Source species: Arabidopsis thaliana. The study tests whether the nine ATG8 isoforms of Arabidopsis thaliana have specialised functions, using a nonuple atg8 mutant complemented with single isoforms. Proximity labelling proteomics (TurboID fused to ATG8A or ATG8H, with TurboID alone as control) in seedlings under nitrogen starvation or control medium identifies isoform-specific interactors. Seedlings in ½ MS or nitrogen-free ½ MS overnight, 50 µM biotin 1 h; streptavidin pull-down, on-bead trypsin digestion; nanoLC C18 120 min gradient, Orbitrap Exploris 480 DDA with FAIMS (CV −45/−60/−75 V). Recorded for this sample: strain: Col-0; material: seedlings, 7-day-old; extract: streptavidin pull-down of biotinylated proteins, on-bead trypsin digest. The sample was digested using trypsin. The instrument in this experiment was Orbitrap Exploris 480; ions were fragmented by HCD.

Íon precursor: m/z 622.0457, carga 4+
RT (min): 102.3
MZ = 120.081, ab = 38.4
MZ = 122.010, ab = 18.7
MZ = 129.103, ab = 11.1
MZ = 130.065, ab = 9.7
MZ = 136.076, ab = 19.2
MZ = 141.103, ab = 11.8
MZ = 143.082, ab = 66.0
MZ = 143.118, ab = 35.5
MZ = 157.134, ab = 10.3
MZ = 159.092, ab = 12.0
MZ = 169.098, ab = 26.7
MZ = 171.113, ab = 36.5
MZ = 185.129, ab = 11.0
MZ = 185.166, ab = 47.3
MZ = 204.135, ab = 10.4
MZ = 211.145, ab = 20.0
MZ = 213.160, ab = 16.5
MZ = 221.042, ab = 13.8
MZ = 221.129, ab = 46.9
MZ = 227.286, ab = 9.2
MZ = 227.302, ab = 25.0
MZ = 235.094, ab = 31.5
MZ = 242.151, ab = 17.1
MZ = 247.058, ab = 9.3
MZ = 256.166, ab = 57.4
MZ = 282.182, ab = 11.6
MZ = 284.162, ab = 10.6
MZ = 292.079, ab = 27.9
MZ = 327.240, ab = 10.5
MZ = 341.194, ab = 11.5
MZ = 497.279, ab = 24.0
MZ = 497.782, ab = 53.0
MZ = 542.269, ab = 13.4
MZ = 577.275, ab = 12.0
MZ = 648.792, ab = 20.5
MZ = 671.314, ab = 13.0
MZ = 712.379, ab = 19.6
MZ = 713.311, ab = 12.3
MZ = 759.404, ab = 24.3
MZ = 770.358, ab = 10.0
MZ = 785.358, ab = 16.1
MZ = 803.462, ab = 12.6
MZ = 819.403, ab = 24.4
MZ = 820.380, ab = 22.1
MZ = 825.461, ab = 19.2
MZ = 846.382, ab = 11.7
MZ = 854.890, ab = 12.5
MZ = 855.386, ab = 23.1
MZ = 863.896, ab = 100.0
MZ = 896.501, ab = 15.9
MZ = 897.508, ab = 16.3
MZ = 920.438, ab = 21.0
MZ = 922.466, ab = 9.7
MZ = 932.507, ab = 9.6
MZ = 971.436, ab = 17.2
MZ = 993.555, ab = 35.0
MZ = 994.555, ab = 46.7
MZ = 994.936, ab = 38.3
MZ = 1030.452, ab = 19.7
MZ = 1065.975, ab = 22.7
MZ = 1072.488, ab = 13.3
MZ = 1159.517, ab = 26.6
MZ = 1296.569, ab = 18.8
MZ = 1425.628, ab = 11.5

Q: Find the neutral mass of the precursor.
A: 2484.154 Da; that is (m/z − 1.00728) times 4.

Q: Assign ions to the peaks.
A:
204.14 → y2
341.19 → y3
542.27 → y5
671.31 → y6
785.36 → y7
971.44 → y8
1072.49 → y9
1159.52 → y10
1296.57 → y11
648.79 → y11++
1425.63 → y12
713.31 → y12++
820.38 → y14++
863.90 → y15++
920.44 → y16++
994.94 → y17++
1030.45 → y18++
1065.98 → y19++
143.08 → b2
256.17 → b3
129.10 → y1-H2O
854.89 → y15-H2O++
855.39 → y15-NH3++
143.12 → internal VA-CO
157.13 → internal AL-CO
171.11 → internal VA
185.13 → internal AL
185.17 → internal LV-CO
213.16 → internal LV
221.04 → internal AC[Methylthio]
242.15 → internal VAA
292.08 → internal AAC[Methylthio]
159.09 → immonium W

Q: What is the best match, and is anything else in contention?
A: AALVAAC[Methylthio]ISTIEHSTWNESNHGK (almost certain, 99%)

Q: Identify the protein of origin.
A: Methylcrotonoyl-CoA carboxylase subunit alpha, mitochondrial (MCCA, Q42523), residues 507 to 529; number of other genes with the same peptide: 2.

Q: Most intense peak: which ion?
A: The annotation at m/z 863.896 is y15++, which stands for the last 15 residues (STIEHSTWNESNHGK), charge 2+.

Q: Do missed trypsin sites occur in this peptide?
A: The peptide contains none.